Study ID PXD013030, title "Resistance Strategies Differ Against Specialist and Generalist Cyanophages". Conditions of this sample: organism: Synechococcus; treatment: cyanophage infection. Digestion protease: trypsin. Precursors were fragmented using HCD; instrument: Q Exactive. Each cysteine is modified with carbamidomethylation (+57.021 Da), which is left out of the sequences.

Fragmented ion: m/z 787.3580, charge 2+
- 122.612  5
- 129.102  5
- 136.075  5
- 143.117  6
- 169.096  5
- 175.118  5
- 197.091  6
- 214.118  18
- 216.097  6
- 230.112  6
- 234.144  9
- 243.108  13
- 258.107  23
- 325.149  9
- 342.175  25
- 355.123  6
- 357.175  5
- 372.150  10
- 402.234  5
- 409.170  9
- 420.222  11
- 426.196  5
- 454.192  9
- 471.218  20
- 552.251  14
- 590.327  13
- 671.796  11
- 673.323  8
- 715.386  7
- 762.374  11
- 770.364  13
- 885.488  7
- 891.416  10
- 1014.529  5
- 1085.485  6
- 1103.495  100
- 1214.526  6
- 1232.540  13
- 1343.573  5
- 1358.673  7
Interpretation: VNQEPDEGDGLWSK 0.99
Calculated mass: 1572.7056 Da
Precursor error: -2.6 ppm
Explained intensity: 76%
Cleavages seen: 8 of 13
Precursor neutral mass: 1572.701 Da
Residues the ladder does not order: V1-N2, P5-D6, G8-D9, G10-L11, S13-K14
Annotated peaks:
129.102: y1-H2O
197.091: b2-NH3
214.118: b2
230.112: int(QE-CO)
234.144: y2
243.108: int(NQ)
258.107: int(QE)
325.149: b3-NH3
342.175: b3
372.150: int(NQE)
420.222: y3
454.192: b4-NH3
471.218: b4
552.251: y10++
590.327: y5
671.796: y12-H2O++
762.374: y7
891.416: y8
1085.485: y10-H2O
1103.495: y10
1214.526: y11-H2O
1232.540: y11
1343.573: y12-NH3